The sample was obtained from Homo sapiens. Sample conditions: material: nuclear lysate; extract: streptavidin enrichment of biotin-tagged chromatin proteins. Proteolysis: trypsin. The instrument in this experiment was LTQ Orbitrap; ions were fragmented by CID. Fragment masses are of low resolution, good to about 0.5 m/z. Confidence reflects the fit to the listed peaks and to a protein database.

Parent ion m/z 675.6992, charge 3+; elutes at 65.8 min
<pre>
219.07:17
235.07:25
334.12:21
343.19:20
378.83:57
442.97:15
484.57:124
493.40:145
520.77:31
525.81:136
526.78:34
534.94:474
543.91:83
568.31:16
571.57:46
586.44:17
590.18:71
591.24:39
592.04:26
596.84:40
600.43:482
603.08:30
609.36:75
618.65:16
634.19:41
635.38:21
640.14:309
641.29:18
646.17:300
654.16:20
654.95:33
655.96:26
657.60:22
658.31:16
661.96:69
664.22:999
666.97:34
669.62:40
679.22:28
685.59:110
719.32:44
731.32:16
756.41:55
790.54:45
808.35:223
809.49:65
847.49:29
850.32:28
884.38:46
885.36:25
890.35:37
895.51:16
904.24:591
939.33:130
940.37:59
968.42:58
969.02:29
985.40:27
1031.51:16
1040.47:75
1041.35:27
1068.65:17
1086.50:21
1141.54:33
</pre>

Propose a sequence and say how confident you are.
(tmt)-VGVTVAQTTMEPHLLEA
Probability correct: 0.99

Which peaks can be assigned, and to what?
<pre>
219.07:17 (y2)
235.07:25 (unassigned)
334.12:21 (unassigned)
343.19:20 (unassigned)
378.83:57 (unassigned)
442.97:15 (unassigned)
484.57:124 (b8-H2O(2+))
493.40:145 (b8(2+))
520.77:31 (y9(2+))
525.81:136 (unassigned)
526.78:34 (unassigned)
534.94:474 (b9-H2O(2+))
543.91:83 (b9(2+))
568.31:16 (unassigned)
571.57:46 (unassigned)
586.44:17 (unassigned)
590.18:71 (unassigned)
591.24:39 (unassigned)
592.04:26 (unassigned)
596.84:40 (unassigned)
600.43:482 (b10-H2O(2+))
603.08:30 (unassigned)
609.36:75 (b10(2+))
618.65:16 (unassigned)
634.19:41 (unassigned)
635.38:21 (unassigned)
640.14:309 (unassigned)
641.29:18 (unassigned)
646.17:300 (unassigned)
654.16:20 (unassigned)
654.95:33 (unassigned)
655.96:26 (unassigned)
657.60:22 (unassigned)
658.31:16 (unassigned)
661.96:69 (unassigned)
664.22:999 (unassigned)
666.97:34 (unassigned)
669.62:40 (unassigned)
679.22:28 (y6)
685.59:110 (unassigned)
719.32:44 (unassigned)
731.32:16 (unassigned)
756.41:55 (b6)
790.54:45 (unassigned)
808.35:223 (y7)
809.49:65 (y7 13C)
847.49:29 (b14(2+))
850.32:28 (unassigned)
884.38:46 (b7)
885.36:25 (b7 13C)
890.35:37 (unassigned)
895.51:16 (unassigned)
904.24:591 (b15(2+))
939.33:130 (y8)
940.37:59 (y8 13C)
968.42:58 (unassigned)
969.02:29 (unassigned)
985.40:27 (b8)
1031.51:16 (unassigned)
1040.47:75 (y9)
1041.35:27 (y9 13C)
1068.65:17 (unassigned)
1086.50:21 (b9)
1141.54:33 (y10)
</pre>

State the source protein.
Glutamine--tRNA ligase (QARS1, P47897), residues 539 to 555.

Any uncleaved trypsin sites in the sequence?
No missed cleavages.

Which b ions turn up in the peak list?
b6, b7, b8, b9, b10, b14 and b15.

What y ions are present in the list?
y2, y6, y7, y8, y9 and y10.